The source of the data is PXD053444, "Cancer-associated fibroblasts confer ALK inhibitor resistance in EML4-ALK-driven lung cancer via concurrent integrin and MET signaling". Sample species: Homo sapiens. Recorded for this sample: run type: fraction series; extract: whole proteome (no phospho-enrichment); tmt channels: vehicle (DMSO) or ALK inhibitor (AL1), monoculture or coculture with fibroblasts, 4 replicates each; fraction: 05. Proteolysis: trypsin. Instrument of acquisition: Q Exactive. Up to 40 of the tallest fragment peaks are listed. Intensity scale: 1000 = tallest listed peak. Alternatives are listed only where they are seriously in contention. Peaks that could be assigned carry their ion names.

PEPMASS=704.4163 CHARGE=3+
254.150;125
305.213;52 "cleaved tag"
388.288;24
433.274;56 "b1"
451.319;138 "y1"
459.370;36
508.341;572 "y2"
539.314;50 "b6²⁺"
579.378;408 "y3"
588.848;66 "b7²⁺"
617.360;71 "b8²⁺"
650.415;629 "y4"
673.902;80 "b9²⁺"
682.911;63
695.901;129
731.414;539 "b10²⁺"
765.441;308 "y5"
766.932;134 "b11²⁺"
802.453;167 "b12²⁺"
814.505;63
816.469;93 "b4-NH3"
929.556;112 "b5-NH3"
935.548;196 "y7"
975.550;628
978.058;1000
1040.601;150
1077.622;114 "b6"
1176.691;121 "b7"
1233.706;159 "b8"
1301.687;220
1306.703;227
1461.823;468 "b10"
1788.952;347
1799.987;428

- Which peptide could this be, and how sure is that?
  (tmtpro)-QMRILMVGLDAAGK(tmtpro) [0.99]

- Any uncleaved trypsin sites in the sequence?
  1 in total, after R3.

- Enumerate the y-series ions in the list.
  y1, y2, y3, y4, y5 and y7.

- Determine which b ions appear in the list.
  b1, b6, b7, b8, b9, b10, b11 and b12.

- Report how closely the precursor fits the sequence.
  With a calculated m/z of 704.4157, the error comes to +0.9 ppm.